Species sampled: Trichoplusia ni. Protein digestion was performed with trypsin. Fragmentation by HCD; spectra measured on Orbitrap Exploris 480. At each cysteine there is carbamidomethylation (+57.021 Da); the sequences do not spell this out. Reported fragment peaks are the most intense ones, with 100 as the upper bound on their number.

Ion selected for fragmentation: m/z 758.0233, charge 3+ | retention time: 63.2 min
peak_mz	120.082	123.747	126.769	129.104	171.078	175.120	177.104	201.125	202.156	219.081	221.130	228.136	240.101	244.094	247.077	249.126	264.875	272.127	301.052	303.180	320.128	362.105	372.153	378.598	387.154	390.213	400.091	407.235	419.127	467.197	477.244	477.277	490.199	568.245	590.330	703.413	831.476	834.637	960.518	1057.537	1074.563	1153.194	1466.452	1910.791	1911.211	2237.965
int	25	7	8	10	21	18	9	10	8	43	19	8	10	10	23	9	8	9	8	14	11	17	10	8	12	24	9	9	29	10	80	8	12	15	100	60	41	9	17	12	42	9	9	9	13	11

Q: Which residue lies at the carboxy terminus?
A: R = arginine.

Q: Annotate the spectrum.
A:
  175.120 y1
  303.180 y3
  390.213 y4
  477.244 y5
  590.330 y6
  703.413 y7
  831.476 y8
  960.518 y9
  1074.563 y10
  247.077 b2
  362.105 b3
  419.127 b4
  407.235 y8-H2O^2
  1057.537 y10-NH3
  219.081 a2
  201.125 VT internal
  221.130 TF-CO internal
  228.136 IN internal
  244.094 NE internal
  249.126 TF internal
  272.127 DGV internal
  320.128 GFD internal
  372.153 NEQ internal
  467.197 FGFD internal
  120.082 immonium F

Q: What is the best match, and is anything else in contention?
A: DMDGVTFGFDINEQLLSSGAR, 99%

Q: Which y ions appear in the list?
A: y1, y3, y4, y5, y6, y7, y8, y9 and y10.

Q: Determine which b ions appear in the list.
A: b2, b3 and b4.

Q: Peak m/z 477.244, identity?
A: m/z 477.244: y5, the last 5 residues (SSGAR), charge 1+.